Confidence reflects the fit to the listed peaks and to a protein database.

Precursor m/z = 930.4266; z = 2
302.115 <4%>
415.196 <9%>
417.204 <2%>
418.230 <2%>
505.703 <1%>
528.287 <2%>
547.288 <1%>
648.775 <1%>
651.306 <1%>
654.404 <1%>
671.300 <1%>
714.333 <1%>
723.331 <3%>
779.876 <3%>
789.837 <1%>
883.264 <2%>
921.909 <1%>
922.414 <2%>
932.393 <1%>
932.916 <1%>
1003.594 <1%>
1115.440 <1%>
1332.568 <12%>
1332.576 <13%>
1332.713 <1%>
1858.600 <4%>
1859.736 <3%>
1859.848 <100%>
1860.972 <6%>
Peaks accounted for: 302.115 is b2, 415.196 is b3, 418.230 is y4, 528.287 is b4, 714.333 is y13-H2O^2, 723.331 is y13^2, 779.876 is y14^2, 921.909 is precursor-NH3^2, 922.414 is precursor-NH3^2 isotope, 1332.568 is y12, 1859.848 is precursor
Match: DWILPSDYDHAEAEAK
Match confidence: highly likely, 90%
Mods: none
Monoisotopic mass: 1858.8374 Da
Precursor error: +0.7 ppm
Bond coverage: 4 of 15
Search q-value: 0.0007
Residues whose order the peaks leave open: D1-W2, P5-E12, A13-K16

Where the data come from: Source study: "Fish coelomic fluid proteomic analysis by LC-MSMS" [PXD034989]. Sample conditions: organism: Oncorhynchus mykiss. The proteins underwent trypsin digestion. The peptides were measured on timsTOF Pro.